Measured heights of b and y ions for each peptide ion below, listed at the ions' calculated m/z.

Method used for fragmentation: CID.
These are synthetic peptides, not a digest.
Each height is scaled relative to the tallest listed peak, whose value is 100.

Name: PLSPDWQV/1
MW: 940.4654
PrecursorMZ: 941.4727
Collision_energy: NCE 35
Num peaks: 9
298.1761 7 b3
432.2242 8 y3
510.2558 24 b5
547.2511 3 y4
644.3038 100 y5
696.3351 45 b6
731.3359 44 y6
824.3937 90 b7
844.4199 6 y7

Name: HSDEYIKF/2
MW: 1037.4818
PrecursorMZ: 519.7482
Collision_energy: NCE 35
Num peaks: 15
166.0863 16 y1
225.0982 2 b2
235.0875 1 b4(2+)
285.6679 1 y4(2+)
294.1812 21 y2
340.1252 3 b3
373.1612 4 b6(2+)
407.2653 46 y3
437.2087 29 b7(2+)
451.2187 1 y7(2+)
469.1678 2 b4
632.2311 45 b5
699.3712 1 y5
745.3151 100 b6
873.4101 23 b7

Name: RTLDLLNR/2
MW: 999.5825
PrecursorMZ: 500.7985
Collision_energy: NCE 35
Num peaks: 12
175.1190 8 y1
289.1619 1 y2
371.2401 3 b3
402.2459 2 y3
486.2671 100 b4
515.3300 100 y4
599.3511 9 b5
630.3569 5 y5
712.4352 15 b6
743.4410 5 y6
826.4781 20 b7
844.4887 18 y7

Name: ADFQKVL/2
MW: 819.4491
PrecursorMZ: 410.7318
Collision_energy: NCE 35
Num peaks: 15
132.1019 30 y1
187.0713 23 b2
231.1703 7 y2
295.6503 2 b5(2+)
317.6998 58 y5(2+)
334.1397 9 b3
345.1845 25 b6(2+)
359.2653 16 y3
375.2133 3 y6(2+)
462.1983 7 b4
487.3239 21 y4
590.2933 14 b5
634.3923 62 y5
689.3617 100 b6
749.4192 5 y6

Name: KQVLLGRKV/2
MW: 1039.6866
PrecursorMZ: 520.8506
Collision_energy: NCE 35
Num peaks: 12
356.2292 14 b3
398.2636 7 b7(2+)
456.8031 79 y8(2+)
459.3038 36 y4
462.3111 100 b8(2+)
469.3133 14 b4
572.3879 36 y5
582.3973 36 b5
685.4719 50 y6
784.5403 71 y7
795.5200 14 b7
912.5989 43 y8

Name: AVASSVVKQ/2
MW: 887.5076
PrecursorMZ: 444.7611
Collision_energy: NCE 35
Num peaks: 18
147.0764 42 y1
171.1128 45 b2
242.1499 20 b3
275.1714 42 y2
324.1898 6 y6(2+)
329.1819 14 b4
359.7083 19 y7(2+)
371.7265 9 b8(2+)
374.2398 31 y3
409.2425 14 y8(2+)
416.2140 24 b5
473.3082 16 y4
515.2824 26 b6
560.3402 27 y5
614.3508 43 b7
647.3723 44 y6
718.4094 100 y7
742.4457 65 b8

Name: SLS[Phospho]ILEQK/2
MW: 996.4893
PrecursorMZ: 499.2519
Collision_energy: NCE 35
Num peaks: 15
147.1128 3 y1
201.1234 43 b2
259.1526 1 y4(2+)
275.1714 14 y2
368.1217 10 b3
399.1939 2 y6(2+)
404.2140 30 y3
455.7359 9 y7(2+)
481.2058 54 b4
517.2980 46 y4
594.2899 9 b5
630.3821 21 y5
723.3325 4 b6
797.3804 100 y6
851.3911 4 b7

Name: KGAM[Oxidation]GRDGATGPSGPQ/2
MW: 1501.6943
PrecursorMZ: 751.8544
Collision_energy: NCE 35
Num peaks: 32
244.1292 27 y2
301.1506 22 y3
461.2177 5 b5
481.2296 4 b10(2+)
485.2354 47 y5
509.7404 4 b11(2+)
542.2569 82 y6
558.2667 7 b12(2+)
601.7828 4 b13(2+)
617.3188 11 b6
623.7776 7 y13(2+)
630.2935 22 b14(2+)
643.3046 75 y7
659.2962 5 y14(2+)
678.8199 71 b15(2+)
687.8069 71 y15(2+)
714.3417 29 y8
732.3458 100 b7
771.3632 80 y9
789.3672 13 b8
860.4043 44 b9
961.4520 16 b10
1018.4734 20 b11
1042.4912 4 y11
1099.5127 15 y12
1115.5262 4 b12
1202.5582 5 b13
1246.5481 4 y13
1259.5797 16 b14
1317.5852 2 y14
1356.6324 4 b15
1374.6067 11 y15